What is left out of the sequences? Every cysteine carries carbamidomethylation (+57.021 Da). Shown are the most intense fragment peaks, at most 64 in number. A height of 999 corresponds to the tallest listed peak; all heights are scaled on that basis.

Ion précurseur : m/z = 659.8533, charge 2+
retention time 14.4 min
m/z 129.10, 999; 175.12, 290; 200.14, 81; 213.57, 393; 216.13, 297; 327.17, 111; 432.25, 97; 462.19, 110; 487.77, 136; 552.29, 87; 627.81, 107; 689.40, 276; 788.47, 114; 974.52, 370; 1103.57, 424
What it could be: {"SKEGEVKEAVSR": "99%"}
Calculated monoisotopic mass: 1317.6888 Da | Precursor mass error: +2.4 ppm | Bonds covered: 5 of 11 | Protein match: Tumor susceptibility gene 101 protein (DPMN_044581, A0A9D4HWL2) | Location: 335-346 | Measured neutral mass: 1317.692 Da | Order not fixed by the main ion series: S1-K2, G4-E5, K7-S11
Fragment ions:
- 175.12: y1+
- 216.13: b2+
- 327.17: b3-H2O+
- 487.77: y9++
- 552.29: y10++
- 689.40: y6+
- 788.47: y7+
- 974.52: y9+
- 1103.57: y10+

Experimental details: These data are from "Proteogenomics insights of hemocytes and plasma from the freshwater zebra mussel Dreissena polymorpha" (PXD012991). Origin (species): Dreissena polymorpha. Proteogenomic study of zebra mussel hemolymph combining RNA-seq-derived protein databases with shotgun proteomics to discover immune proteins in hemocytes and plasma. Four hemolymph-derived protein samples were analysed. Protease used: trypsin. Mass spectrometer used: Q Exactive.